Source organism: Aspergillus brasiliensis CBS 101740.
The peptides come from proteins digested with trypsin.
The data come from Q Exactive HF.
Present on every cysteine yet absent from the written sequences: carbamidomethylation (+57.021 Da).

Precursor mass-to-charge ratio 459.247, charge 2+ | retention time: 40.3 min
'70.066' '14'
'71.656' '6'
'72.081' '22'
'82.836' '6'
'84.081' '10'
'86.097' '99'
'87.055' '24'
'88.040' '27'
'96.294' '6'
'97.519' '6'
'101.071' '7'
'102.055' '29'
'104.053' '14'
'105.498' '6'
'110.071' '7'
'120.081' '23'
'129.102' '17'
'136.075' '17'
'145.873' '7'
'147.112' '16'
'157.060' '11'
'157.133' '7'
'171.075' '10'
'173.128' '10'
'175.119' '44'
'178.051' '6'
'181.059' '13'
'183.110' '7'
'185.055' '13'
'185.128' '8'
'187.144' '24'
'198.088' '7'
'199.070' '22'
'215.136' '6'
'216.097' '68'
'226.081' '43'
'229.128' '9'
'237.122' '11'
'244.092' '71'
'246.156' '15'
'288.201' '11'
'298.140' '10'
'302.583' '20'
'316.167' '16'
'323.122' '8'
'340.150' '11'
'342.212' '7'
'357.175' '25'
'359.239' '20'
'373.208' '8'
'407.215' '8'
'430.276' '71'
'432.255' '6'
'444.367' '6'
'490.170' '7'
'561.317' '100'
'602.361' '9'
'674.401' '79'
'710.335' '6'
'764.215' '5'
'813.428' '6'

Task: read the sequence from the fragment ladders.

From precursor m/z 459.247 and charge 2+, the neutral mass comes to 916.479 Da.

In the y series, reading runs from the C-terminus and begins at water plus a proton (19.018):
y1 175.119: +156.101 = R
y2 246.156: +71.037 = A
y3 359.239: +113.083 = L/I
y4 430.276: +71.037 = A
y5 561.317: +131.041 = M
y6 674.401: +113.084 = L/I
The last y ion falls 243.09 short of MH+, which corresponds to maybe D + Q, or E + N, or G + W; order not shown

b series (read from the N-terminus; start 1.007, a proton):
b2 244.092: +243.085 = maybe D + Q, or E + N, or G + W; order not shown
b3 357.175: +113.083 = L/I

Together the steps give (243.085 Da)LMALAR, with each open stretch written as its mass. Any L could be I.

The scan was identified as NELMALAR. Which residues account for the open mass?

Gap 243.085 -> NE (243.086)
Total: 916.480 Da calculated, 916.479 Da from the precursor.

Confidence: confident, 99%
Peak assignments: 86.097 [Imm-L/I]; 87.055 [a1]; 102.055 [Imm-E]; 104.053 [Imm-M]; 157.133 [internal-AL-CO]; 175.119 [y1]; 185.128 [internal-AL]; 216.097 [a2]; 226.081 [b2-H2O]; 229.128 [y2-NH3]; 244.092 [b2]; 246.156 [y2]; 316.167 [internal-LMA]; 340.150 [b3-NH3]; 342.212 [y3-NH3]; 357.175 [b3]; 359.239 [y3]; 430.276 [y4]; 561.317 [y5]; 674.401 [y6]